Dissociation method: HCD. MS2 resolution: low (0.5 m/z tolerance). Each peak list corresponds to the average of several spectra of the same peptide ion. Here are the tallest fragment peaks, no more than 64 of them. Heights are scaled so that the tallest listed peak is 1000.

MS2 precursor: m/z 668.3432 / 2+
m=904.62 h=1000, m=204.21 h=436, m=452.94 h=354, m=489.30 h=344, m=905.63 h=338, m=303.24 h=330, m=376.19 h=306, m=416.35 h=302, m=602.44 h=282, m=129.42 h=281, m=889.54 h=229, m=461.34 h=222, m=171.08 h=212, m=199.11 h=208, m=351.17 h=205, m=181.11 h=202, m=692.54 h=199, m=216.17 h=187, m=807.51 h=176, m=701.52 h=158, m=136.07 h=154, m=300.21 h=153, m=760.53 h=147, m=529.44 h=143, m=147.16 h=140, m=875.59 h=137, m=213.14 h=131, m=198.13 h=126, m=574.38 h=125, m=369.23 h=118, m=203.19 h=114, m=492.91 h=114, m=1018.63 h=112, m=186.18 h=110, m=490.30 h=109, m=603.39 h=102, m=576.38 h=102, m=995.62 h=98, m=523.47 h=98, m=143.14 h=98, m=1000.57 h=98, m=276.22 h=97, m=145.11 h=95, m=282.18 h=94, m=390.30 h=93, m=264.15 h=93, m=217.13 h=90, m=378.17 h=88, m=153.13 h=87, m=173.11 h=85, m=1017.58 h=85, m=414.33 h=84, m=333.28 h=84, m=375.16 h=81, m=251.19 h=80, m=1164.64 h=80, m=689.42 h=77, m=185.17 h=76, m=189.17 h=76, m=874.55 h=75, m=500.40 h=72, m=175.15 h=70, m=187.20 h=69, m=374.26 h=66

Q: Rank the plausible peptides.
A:
#1 ESTNPDYIIVGK [0.99]

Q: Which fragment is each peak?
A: y8 = 904.62; y2 = 204.21; y8(2+) = 452.94; y8 isotope = 905.63; y3 = 303.24; y4 = 416.35; b2-H2O = 199.11; y6 = 692.54; y7 = 807.51; imm. Y = 136.07; b3-H2O = 300.21; y5 = 529.44; y1 = 147.16; y9 = 1018.63; y2-H2O = 186.18; y9-H2O = 1000.57; b2 = 217.13; b4-H2O = 414.33; a2 = 189.17

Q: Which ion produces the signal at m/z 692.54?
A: m/z 692.54 represents y6, namely the last 6 residues (YIIVGK), charge 1+.

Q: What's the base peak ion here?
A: The signal at m/z 904.62 corresponds to y8, namely the last 8 residues (PDYIIVGK), charge 1+.

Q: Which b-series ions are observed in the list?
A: b2.